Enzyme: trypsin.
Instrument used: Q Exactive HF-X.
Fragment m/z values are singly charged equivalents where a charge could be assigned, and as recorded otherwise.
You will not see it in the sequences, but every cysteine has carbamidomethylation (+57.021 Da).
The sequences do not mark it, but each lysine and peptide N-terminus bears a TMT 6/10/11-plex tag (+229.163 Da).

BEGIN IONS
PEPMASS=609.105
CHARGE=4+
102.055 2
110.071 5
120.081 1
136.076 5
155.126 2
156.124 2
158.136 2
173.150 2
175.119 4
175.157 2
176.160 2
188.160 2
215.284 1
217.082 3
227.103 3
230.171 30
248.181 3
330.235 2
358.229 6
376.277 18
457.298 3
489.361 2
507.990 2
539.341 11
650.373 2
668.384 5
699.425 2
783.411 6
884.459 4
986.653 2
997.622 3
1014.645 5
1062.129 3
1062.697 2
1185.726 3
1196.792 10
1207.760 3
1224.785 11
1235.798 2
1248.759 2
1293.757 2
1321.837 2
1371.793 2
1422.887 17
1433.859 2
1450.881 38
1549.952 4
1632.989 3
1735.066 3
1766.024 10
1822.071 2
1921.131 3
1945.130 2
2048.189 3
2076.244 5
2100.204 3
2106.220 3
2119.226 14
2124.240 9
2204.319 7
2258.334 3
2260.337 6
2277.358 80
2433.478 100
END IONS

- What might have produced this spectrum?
  RSPSKPLPEVTDEYK (confidence 0.99)

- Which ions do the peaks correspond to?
  y1 376.277
y2 539.341
y3 668.384
y4 783.411
y5 884.459
b5 1014.645
b7 1224.785
b8 1321.837
b9 1450.881
b10 1549.952
b12 1766.024
y3-H2O 650.373
b5-NH3 997.622
b7-NH3 1207.760
b9-NH3 1433.859
b11-H2O 1632.989
a5 986.653
a7 1196.792
a9 1422.887
immonium E 102.055
immonium Y 136.076
cleaved tag 230.171